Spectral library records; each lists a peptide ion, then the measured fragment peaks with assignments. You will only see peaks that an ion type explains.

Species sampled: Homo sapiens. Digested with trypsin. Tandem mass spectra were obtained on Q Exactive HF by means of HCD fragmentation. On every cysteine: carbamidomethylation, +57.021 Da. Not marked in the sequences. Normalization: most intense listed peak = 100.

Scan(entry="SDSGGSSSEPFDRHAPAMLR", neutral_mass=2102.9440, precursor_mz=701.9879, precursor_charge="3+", peak_mz=[175.072,175.119,203.067,476.271,587.336,655.843,696.304,720.361,763.880,807.400,850.911,870.418,879.419,907.933,942.454,951.448,951.947], abundance=[28,28,62,26,35,83,13,24,74,90,60,14,66,99,12,69,100], ann=["a2","y1","b2","y8²⁺","y5","y11²⁺","parent-NH3³⁺","y12²⁺","y13²⁺","y14²⁺","y15²⁺","y16-H2O²⁺","y16²⁺","y17²⁺","y18-H2O²⁺","y18²⁺","y18²⁺ M+1"])
Match confidence: 99%